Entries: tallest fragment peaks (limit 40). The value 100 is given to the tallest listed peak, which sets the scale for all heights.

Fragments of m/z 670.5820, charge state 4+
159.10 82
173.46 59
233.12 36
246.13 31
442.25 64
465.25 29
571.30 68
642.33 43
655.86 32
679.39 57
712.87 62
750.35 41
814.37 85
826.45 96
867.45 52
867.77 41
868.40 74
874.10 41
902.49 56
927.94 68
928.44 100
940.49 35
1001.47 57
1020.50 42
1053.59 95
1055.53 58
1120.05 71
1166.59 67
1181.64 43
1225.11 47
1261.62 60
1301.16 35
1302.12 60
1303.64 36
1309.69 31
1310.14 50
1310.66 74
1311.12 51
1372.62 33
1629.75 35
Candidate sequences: {"QSLPVHFNIQQDC[Carbamidomethyl]GHFLAEVPSR": "almost certain"}
Mods: carbamidomethylation on C13; Formula: C118H179N35O35S; Monoisotopic mass: 2678.3024 Da; Precursor mass error: -1.3 ppm; From protein: Inactive tyrosine-protein kinase PEAK1 (Peak1, Q69Z38); Protein positions: 1368-1390; Protein's organism: Mus musculus; Precursor neutral mass: 2678.299 Da
Ion assignments: 159.10 [z1+], 246.13 [z2+], 442.25 [z4+], 571.30 [z5+], 642.33 [z6+], 902.49 [z8+], 750.35 [z13++], 814.37 [z14++], 927.94 [z16++], 1001.47 [z17++], 233.12 [c2+], 679.39 [c6+], 826.45 [c7+], 940.49 [c8+], 1053.59 [c9+], 1181.64 [c10+], 1309.69 [c11+], 712.87 [c12++], 1055.53 [c18++], 1120.05 [c19++], 1261.62 [c22++], 1372.62 [z12+H+], 928.44 [z16++ isotope]

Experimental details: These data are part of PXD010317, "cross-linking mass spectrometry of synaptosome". Organism: Mus musculus. Experimental condition: run type: fraction series; strain: C57BL/6; material: hippocampus; extract: synaptosome fraction; treatment: DSSO cross-linking; fraction: SCX fraction 17. The peptides result from digestion with trypsin. Recorded with ETD fragmentation (instrument: LTQ Orbitrap Elite).